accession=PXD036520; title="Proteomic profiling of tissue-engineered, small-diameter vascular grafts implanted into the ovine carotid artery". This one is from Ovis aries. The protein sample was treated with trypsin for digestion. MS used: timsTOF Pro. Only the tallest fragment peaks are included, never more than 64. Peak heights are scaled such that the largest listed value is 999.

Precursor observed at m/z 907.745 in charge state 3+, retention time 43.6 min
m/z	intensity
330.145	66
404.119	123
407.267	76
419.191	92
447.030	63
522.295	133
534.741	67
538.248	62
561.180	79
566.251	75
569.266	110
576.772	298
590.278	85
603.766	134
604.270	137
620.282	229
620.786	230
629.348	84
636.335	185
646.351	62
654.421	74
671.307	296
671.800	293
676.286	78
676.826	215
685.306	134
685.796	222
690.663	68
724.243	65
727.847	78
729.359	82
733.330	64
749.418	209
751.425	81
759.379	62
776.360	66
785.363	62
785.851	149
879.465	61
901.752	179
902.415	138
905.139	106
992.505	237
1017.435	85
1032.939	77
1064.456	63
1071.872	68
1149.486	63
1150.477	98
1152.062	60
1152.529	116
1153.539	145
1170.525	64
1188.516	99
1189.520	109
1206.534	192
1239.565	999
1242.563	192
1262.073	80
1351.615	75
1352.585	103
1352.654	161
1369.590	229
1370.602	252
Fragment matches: b3-H2O = 330.145, y3 = 407.267, b4 = 419.191, y4 = 522.295, b11-H2O++ = 566.251, y9++ = 576.772, b12++ = 603.766, b12++ isotope = 604.270, y10++ = 620.282, y10++ isotope = 620.786, y5 = 636.335, b6 = 646.351, b13-H2O++ = 676.286, y11++ = 676.826, b13++ = 685.306, b14-NH3++ = 733.330, y6 = 749.418, b15-H2O++ = 776.360, b15++ = 785.363, precursor-H2O+++ = 901.752, y8 = 992.505, b10-NH3 = 1017.435, b11 = 1149.486, y9 = 1152.529, y9 isotope = 1153.539, b12-H2O = 1188.516, b12-NH3 = 1189.520, b12 = 1206.534, y10 = 1239.565, b13-NH3 = 1352.585, y11 = 1352.654, b13 = 1369.590, b13 isotope = 1370.602
Interpretation: EAFAKVDTDGN[+0.9840]GYISC[+57.0215]NELNDLFK (prob. 85%)
Molecular formula: C118H177N29O43S
Monoisotopic mass: 2720.2276 Da
Explained intensity: 63%
Bonds covered: 12 of 23
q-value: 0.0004
Measured neutral mass: 2720.213 Da
Residues the ladder does not order: E1-A4, K5-V6, D7-N11, N17-E18, L22-K24